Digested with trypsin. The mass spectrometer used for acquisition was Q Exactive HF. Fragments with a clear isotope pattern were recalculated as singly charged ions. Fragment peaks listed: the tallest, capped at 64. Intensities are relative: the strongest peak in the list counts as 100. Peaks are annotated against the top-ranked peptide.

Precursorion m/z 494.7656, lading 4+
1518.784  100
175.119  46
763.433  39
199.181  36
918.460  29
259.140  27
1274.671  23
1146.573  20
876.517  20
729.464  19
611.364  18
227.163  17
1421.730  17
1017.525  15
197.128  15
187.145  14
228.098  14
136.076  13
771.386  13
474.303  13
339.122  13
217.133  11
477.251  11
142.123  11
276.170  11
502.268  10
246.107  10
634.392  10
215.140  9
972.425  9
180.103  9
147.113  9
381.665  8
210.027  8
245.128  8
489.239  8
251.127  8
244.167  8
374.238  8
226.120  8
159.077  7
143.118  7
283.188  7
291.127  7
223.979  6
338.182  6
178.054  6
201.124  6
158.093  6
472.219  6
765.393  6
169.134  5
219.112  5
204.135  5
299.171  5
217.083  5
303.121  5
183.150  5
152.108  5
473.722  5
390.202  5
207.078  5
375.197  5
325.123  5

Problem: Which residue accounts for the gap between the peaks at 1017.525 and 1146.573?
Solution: Here the gap is 129.048, a match for glutamate (E) with its residue mass of 129.043.

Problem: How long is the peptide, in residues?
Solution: A total of 17 residues.

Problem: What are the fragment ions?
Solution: 175.119 y1, 474.303 y4, 611.364 y5, 771.386 y6, 918.460 y7, 1017.525 y8, 1146.573 y9, 1274.671 y10, 1421.730 y11, 1518.784 y12, 215.140 b2, 158.093 y1-NH3, 197.128 b2-H2O, 187.145 a2, 244.167 a3, 159.077 int(TG), 201.124 int(SL), 217.133 int(PF-CO), 228.098 int(TGS-H2O), 245.128 int(PF), 246.107 int(TGS), 276.170 int(FK), 338.182 int(HSL), 502.268 int(PFKE)

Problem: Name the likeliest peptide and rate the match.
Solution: {"LTGSVPFKEVFC(cam)HSLVR": "confident, 99%"}

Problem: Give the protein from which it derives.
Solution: Valine--tRNA ligase, mitochondrial (VAS1, P07806, Saccharomyces cerevisiae), residues 681 to 697.